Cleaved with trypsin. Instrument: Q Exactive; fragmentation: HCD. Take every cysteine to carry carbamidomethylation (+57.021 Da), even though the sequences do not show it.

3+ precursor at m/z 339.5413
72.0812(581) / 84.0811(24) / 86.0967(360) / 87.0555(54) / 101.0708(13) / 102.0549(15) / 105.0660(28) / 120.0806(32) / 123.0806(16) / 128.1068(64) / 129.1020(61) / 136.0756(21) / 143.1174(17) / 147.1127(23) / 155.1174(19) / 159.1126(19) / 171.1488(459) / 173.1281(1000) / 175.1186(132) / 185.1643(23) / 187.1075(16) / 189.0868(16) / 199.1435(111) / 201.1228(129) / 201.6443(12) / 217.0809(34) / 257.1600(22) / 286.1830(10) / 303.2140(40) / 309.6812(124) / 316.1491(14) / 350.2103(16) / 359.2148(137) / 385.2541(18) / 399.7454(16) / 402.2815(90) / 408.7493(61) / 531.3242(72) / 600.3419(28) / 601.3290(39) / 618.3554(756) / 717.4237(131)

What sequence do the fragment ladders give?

Precursor at m/z 339.5413 and 3+, hence neutral mass 1015.602 Da.

With water plus a proton (19.018) as the starting point, the y ladder from the C-terminus reads:
y1 175.1186: +156.1008 = R
y2 303.2140: +128.0954 = K
y3 402.2815: +99.0675 = V
y4 531.3242: +129.0427 = E
y5 618.3554: +87.0312 = S
y6 717.4237: +99.0683 = V
What is left from the last y ion to MH+: 299.19 = an open gap

Together the steps give <299.19>VSEVKR, with each open stretch written as its mass.

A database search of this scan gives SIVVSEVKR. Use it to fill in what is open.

- SIV: calculated 299.185, observed 299.19
Total: 1015.603 Da calculated, 1015.602 Da from the precursor.

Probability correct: 99%
Peaks accounted for: 173.1281 [a2]; 618.3554 [y5]; 72.0812 [imm V]; 171.1488 [VV-CO internal]; 86.0967 [imm L/I]; 359.2148 [y6^2]; 175.1186 [y1]; 717.4237 [y6]; 201.1228 [b2]; 309.6812 [y5^2]; 199.1435 [VV internal]; 402.2815 [y3]; 531.3242 [y4]; 408.7493 [y7^2]; 303.2140 [y2]; 601.3290 [y5-NH3]; 217.0809 [SE internal]; 600.3419 [y5-H2O]; 84.0811 [imm K-NH3]; 257.1600 [y4-H2O^2]; 159.1126 [VS-CO internal]; 385.2541 [y3-NH3]; 189.0868 [SE-CO internal]; 399.7454 [y7-H2O^2]; 350.2103 [y6-H2O^2]; 187.1075 [VS internal]; 102.0549 [imm E]; 316.1491 [VSE internal]; 201.6443 [y3^2]; 286.1830 [y2-NH3]